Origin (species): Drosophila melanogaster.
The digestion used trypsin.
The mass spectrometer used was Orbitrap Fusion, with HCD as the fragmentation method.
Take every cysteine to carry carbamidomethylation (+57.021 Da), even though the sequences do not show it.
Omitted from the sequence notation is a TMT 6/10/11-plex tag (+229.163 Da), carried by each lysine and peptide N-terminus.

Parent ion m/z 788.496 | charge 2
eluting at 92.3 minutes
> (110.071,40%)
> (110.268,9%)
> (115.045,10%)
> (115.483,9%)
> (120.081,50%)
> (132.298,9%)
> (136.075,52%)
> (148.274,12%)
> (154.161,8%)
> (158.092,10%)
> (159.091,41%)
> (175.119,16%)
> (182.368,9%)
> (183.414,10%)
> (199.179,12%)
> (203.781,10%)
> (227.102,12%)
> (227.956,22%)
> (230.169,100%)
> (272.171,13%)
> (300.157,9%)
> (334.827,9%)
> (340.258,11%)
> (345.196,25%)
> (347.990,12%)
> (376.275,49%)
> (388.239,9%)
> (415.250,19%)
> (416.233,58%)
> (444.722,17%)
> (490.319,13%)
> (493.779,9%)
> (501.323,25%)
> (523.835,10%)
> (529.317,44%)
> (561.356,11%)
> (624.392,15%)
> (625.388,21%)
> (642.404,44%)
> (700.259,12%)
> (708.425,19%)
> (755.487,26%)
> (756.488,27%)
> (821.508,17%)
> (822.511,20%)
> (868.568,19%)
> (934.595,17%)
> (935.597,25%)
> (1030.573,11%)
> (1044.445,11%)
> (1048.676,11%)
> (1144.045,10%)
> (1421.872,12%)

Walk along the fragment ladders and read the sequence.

Taking the precursor at m/z 788.496 with its charge of 2+, we get a neutral mass of 1574.977 Da.

Starting from water plus a proton (19.018), the y series reads from the C-terminus:
y1 376.275: +357.257 = K(+229.16)
y2 490.319: +114.044 = N
y3 561.356: +71.037 = A
y4 708.425: +147.069 = F
y5 821.508: +113.083 = L/I
y6 934.595: +113.087 = L/I
Intact peptide (MH+) less the final y ion: 641.39 = unidentified residues

b fragments, read from the N-terminus, starting with one proton (1.007):
b1 345.196: +344.189 = D with the terminal +229.16
b2 416.233: +71.037 = A
b3 529.317: +113.084 = L/I
b4 642.404: +113.087 = L/I
b5 755.487: +113.083 = L/I
b6 868.568: +113.081 = L/I

Peptide matched to the spectrum: DAIILIFANK, computed mass 1574.980 Da. These steps cannot tell L from I.

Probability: 0.99
Ion assignments: 120.081 [Imm-F]; 230.169 [cleaved tag]; 340.258 [int(IIL)]; 345.196 [b1]; 376.275 [y1]; 388.239 [a2]; 416.233 [b2]; 490.319 [y2]; 501.323 [a3]; 529.317 [b3]; 561.356 [y3]; 624.392 [b4-18]; 642.404 [b4]; 708.425 [y4]; 755.487 [b5]; 821.508 [y5]; 868.568 [b6]; 934.595 [y6]